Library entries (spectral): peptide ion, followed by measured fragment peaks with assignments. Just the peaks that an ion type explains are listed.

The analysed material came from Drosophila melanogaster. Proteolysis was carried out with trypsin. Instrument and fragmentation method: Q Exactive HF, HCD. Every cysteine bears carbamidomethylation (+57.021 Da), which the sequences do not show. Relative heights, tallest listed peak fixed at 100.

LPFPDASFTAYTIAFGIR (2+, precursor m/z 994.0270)
1) m=1629.822 h=100 y(15)
2) m=211.145 h=65 b(2)
3) m=1112.607 h=61 y(10)
4) m=1346.706 h=59 y(12)
5) m=183.150 h=52 a(2)
6) m=1776.902 h=30 y(16)
7) m=940.528 h=24 y(8)
8) m=1011.566 h=22 y(9)
9) m=284.123 h=20 int. PDA
10) m=1417.750 h=19 y(13)
11) m=815.419 h=18 y(15)²⁺
12) m=175.119 h=17 y(1)
13) m=358.218 h=17 b(3)
14) m=777.466 h=14 y(7)
Posterior probability: 0.90

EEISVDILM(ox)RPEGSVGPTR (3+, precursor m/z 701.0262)
1) m=833.451 h=100 y(16)-CH4SO²⁺
2) m=259.092 h=91 b(2)
3) m=865.452 h=84 y(16)²⁺
4) m=740.401 h=82 y(14)-CH4SO²⁺
5) m=772.400 h=72 y(14)²⁺
6) m=231.097 h=63 a(2)
7) m=241.081 h=60 b(2)-H2O
8) m=889.991 h=46 y(17)-CH4SO²⁺
9) m=921.994 h=33 y(17)²⁺
10) m=821.928 h=32 y(15)²⁺
11) m=175.119 h=31 y(1)
12) m=201.123 h=30 int. IS
13) m=658.345 h=29 y(12)²⁺
14) m=714.885 h=29 y(13)²⁺
15) m=789.933 h=27 y(15)-CH4SO²⁺
16) m=354.166 h=23 b(3)-H2O
17) m=899.451 h=23 y(9)
18) m=1671.817 h=22 b(15)
19) m=626.341 h=22 y(12)-CH4SO²⁺
20) m=173.129 h=20 int. IS-CO
21) m=183.112 h=11 int. IS-H2O
22) m=528.281 h=10 y(10)²⁺
23) m=229.119 h=10 int. DI
24) m=415.218 h=9 int. ISVD
25) m=284.124 h=8 int. PEG
26) m=601.808 h=8 b(10)²⁺
27) m=302.135 h=8 int. SVD
28) m=441.199 h=6 b(4)-H2O
Posterior probability: 0.99